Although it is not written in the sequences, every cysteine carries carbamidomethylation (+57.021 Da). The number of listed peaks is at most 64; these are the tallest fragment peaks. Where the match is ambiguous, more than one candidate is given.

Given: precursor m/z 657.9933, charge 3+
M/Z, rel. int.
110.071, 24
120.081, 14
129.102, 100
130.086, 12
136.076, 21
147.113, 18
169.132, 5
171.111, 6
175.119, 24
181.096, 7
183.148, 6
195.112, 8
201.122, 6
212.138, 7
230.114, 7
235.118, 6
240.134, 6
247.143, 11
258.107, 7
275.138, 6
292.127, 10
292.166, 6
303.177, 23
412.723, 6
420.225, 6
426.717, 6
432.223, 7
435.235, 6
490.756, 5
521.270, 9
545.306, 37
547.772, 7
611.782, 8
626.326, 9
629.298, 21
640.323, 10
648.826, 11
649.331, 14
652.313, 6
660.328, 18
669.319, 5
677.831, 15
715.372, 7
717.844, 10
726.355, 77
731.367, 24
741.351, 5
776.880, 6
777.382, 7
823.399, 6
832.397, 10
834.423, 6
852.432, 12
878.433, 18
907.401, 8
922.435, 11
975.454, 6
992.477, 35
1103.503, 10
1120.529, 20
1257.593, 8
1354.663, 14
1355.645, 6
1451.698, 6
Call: KYQTPPHQNFADLEQR [very strong]
Theoretical neutral mass: 1970.9599 Da; Intensity explained: 68%; Bond coverage: 15 of 15; Neutral mass: 1970.958 Da
Ion assignments:
mz,ion
110.071,imm(H)
120.081,imm(F)
136.076,imm(Y)
175.119,y1
195.112,int PP
230.114,int QT
235.118,int PH
258.107,int EQ
275.138,b2-NH3
292.127,int YQ
292.166,b2
303.177,y2
420.225,b3
426.717,b7++
432.223,y3
490.756,b8++
521.270,b4
545.306,y4
547.772,b9++
629.298,y10++
652.313,precursor-NH3+++
660.328,y5
669.319,y11-NH3++
677.831,y11++
715.372,b6
717.844,y12-NH3++
726.355,y12++
731.367,y6
776.880,y13++
777.382,y13++ M+1
832.397,y14-NH3++
834.423,b7-H2O
852.432,b7
878.433,y7
922.435,y15++
975.454,y8-NH3
992.477,y8
1103.503,y9-NH3
1120.529,y9
1257.593,y10
1354.663,y11
1451.698,y12

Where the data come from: Sample conditions: run type: standard. Fragmentation: HCD. Origin: chemical peptide synthesis.